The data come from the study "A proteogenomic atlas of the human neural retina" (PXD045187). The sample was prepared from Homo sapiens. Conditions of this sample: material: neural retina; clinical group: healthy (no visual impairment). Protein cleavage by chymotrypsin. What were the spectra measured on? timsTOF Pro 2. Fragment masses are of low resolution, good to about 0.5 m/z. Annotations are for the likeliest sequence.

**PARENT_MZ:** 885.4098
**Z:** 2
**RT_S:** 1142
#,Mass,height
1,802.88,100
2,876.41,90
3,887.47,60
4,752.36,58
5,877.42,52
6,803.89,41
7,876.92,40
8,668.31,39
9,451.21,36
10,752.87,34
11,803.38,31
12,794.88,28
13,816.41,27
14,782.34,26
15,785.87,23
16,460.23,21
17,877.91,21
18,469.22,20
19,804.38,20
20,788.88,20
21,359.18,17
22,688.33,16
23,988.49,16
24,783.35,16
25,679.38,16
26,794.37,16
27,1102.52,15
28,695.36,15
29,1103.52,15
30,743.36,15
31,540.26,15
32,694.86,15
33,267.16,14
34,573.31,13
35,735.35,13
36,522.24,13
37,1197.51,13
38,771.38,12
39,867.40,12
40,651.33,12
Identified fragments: y2 (267.16), y4 (469.22), y5 (540.26), y6 (668.31), y7 (782.34), y11 (1197.51), b3 (359.18), b4 (460.23), b5 (573.31), b6 (688.33), b7 (816.41), b9 (988.49), b10 (1102.52), b13++ (694.86), b14++ (752.36), b15++ (802.88), y4-H2O (451.21), y5-H2O (522.24), b12++ or y6-NH3 (651.33), p-H2O++ (876.41), y7 isotope (783.35)
Peptide: TQETIDKTANQASDTF
Estimated probability: 0.99
Elemental formula: C73H116N20O31
Theoretical neutral mass: 1768.8115 Da
Bond coverage: 12 of 15
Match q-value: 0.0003